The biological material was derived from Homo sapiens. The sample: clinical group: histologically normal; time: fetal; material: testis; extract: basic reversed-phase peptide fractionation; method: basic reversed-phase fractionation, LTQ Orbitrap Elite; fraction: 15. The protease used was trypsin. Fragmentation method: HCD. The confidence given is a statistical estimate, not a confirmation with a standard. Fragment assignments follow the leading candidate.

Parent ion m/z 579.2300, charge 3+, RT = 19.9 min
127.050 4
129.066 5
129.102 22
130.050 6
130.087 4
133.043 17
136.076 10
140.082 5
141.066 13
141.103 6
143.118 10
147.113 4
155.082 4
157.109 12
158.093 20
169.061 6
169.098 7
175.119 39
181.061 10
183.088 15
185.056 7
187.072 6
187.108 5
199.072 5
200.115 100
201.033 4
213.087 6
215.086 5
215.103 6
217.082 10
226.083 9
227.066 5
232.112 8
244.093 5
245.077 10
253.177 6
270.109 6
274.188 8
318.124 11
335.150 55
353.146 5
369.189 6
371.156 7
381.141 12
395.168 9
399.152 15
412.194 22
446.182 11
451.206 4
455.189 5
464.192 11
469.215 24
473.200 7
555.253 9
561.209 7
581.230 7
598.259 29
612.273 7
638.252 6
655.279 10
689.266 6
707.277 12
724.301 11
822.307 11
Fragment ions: C(cam) immonium (133.043), b2-H2O^2 (140.082), y1-H2O (157.109), y1-NH3 (158.093), int GE-H2O (169.061), y1 (175.119), int GE (187.072), int VD-CO (187.108), b1 (200.115), int PD (213.087), int VD (215.103), int DE-CO (217.082), int EN-H2O (226.083), int DE-H2O (227.066), int EN (244.093), int DE (245.077), int PDG (270.109), y2-NH3 (318.124), y2 (335.150), b3-NH3 (395.168), b7-H2O^2 (399.152), b3 (412.194), y3-H2O (446.182), b4-H2O (451.206), y3 (464.192), b4 (469.215), y4-NH3 (561.209), b5-NH3 (581.230), b5 (598.259), b6-NH3 (638.252), b6 (655.279), y5-H2O (689.266), y5 (707.277), y6 (822.307)
Match: [Carbamyl]-RPDGEGC[Carbamidomethyl]VDENEC[Carbamidomethyl]R (0.99)
PTMs: carbamylation on the N-terminus, carbamidomethylation on C7 and carbamidomethylation on C13
Chemical formula: C64H102N24O29S2
Order taken from the database: P2-D3, C7-V8, E10-N11